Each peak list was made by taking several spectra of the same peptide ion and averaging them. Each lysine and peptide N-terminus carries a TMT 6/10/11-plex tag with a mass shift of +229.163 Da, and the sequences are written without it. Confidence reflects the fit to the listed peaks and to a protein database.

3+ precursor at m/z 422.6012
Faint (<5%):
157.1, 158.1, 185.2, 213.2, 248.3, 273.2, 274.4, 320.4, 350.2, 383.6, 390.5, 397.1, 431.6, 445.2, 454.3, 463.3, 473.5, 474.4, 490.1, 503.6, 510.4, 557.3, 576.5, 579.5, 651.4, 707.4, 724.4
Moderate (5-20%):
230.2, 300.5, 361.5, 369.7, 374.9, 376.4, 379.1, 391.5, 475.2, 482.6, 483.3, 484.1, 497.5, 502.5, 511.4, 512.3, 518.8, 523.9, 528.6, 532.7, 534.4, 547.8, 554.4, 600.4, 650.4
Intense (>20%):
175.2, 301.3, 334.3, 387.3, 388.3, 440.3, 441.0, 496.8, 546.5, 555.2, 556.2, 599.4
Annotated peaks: 175.2 is y1, 387.3 is y3, 599.4 is y5, 300.5 is y5^2, 301.3 is b1, 511.4 is b3, 334.3 is b4^2, 440.3 is b6^2, 496.8 is b7^2, 546.5 is b8^2, 157.1 is y1-H2O, 273.2 is a1, 483.3 is y8^2 or a3, 512.3 is b3 M+1, 600.4 is y5 M+1
Best candidate: APIRPDIVR
Estimated confidence: high
Molecular formula: C54[13C]4H101N16[15N]O14; Monoisotopic mass: 1264.7818 Da; Matched intensity: 53%; Order not shown by the fragments: P2-I3, P5-D6

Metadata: The sample under study is from Zea mays. The fragmentation method was CID. Expect fragment mass errors of up to 0.5 m/z.